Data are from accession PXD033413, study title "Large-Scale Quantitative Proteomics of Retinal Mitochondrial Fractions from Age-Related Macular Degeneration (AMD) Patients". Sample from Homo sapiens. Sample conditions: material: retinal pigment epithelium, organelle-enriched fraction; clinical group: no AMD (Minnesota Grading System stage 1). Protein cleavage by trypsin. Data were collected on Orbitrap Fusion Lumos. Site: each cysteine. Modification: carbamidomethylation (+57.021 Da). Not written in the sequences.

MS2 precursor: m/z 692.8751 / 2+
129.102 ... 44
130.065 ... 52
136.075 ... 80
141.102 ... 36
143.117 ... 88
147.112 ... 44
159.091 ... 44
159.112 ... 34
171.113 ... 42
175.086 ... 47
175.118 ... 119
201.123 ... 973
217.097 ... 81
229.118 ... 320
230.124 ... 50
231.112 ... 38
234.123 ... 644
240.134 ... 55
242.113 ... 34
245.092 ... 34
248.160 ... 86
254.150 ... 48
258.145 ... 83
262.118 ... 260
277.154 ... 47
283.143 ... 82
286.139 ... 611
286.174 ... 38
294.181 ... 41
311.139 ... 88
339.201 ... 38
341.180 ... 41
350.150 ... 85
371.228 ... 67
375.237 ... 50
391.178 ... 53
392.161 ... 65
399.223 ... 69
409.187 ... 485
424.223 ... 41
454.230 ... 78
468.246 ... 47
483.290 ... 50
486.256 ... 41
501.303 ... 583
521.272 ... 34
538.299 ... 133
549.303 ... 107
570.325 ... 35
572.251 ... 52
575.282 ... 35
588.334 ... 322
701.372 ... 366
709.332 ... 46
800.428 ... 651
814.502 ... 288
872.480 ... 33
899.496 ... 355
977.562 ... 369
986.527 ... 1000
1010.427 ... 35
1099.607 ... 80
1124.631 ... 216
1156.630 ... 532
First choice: DIGLSVVYYTVR
Reliability: 99%
Mods: none
Theoretical neutral mass: 1383.7398 Da
Precursor mass error: -3.0 ppm
Share of listed intensity explained: 50%
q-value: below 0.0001
Protein match: Low-density lipoprotein receptor-related protein 2 (LRP2, P98164)
Protein's organism: Homo sapiens
Assignments:
- 136.075: imm(Y)
- 143.117: internal IG-CO
- 171.113: internal IG
- 175.118: y1
- 201.123: a2
- 229.118: b2
- 258.145: a3
- 286.139: b3
- 286.174: internal SVV
- 371.228: a4
- 375.237: y3
- 399.223: b4
- 468.246: b5-H2O
- 486.256: b5
- 521.272: y4-NH3
- 538.299: y4
- 800.428: y6
- 899.496: y7
- 986.527: y8
- 1099.607: y9
- 1156.630: y10
Another precursor seems to contribute: NFFYIISPGVTK (2+), giving y1 147.112, y2 248.160, b2 262.118, b3 409.187, y5 501.303, b4 572.251, y6 588.334, y8 814.502, y9 977.562, y10 1124.631